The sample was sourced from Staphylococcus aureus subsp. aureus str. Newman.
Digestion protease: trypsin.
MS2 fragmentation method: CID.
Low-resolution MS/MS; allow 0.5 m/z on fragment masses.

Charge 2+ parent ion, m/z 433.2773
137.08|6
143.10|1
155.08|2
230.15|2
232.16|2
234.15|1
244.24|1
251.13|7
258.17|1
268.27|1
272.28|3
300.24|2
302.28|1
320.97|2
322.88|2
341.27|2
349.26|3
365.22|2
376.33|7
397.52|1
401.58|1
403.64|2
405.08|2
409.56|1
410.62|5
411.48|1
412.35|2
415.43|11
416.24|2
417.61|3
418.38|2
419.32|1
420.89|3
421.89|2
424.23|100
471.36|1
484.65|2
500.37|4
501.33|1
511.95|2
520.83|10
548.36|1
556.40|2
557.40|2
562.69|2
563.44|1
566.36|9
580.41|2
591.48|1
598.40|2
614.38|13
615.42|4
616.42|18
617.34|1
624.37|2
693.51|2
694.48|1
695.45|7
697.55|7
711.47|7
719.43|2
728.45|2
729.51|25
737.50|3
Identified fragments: 424.23 = parent-H2O 2+; 729.51 = y6; 616.42 = y5; 415.43 = y3; 137.08 = y1-H2O; 155.08 = y1; 693.51 = b6-H2O; 416.24 = y3 13C; 617.34 = y5 13C
What it could be:
1. K[+8.0142]LSNFLK[+8.0142] | very high, 99%
Elemental formula: C28[13C]12H68N6[15N]4O10; Theoretical neutral mass: 864.5404 Da; Bond coverage: 4 of 6; Source protein: Polyribonucleotide nucleotidyltransferase (NWMN_0470, A0A0H3K746); Location: 103-109; Species: Staphylococcus aureus; Precursor neutral mass: 864.540 Da; Stretches of unproven order: S3-N4, F5-L6